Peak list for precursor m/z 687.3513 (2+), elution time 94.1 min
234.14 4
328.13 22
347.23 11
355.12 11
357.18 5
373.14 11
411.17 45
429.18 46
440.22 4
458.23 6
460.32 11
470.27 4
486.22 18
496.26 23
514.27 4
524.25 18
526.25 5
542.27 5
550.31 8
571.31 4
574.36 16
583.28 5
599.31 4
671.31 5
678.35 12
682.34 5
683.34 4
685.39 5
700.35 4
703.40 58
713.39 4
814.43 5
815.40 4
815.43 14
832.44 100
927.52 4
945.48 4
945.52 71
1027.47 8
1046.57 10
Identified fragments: [(234.14, "y2"), (328.13, "b3"), (347.23, "y3"), (355.12, "int EEN-H2O"), (357.18, "int ENL"), (373.14, "int EEN"), (411.17, "b4-H2O"), (429.18, "b4"), (460.32, "y4"), (486.22, "int IEEN"), (514.27, "a5"), (524.25, "b5-H2O"), (542.27, "b5"), (550.31, "y10-H2O++"), (574.36, "y5"), (671.31, "b6"), (678.35, "parent-H2O++"), (685.39, "y6-H2O"), (703.40, "y6"), (814.43, "y7-H2O"), (832.44, "y7"), (927.52, "y8-H2O"), (945.52, "y8"), (1027.47, "b9"), (1046.57, "y9")]
Match: C[Pyro-carbamidomethyl]LATIEENLLSK 70% / other 30%

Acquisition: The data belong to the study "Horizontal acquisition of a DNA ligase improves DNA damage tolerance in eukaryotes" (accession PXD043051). The sample under study is from Adineta vaga. The sample: material: whole animal soluble protein extract. For digestion, trypsin was used. The experiment used timsTOF Pro as its mass spectrometer.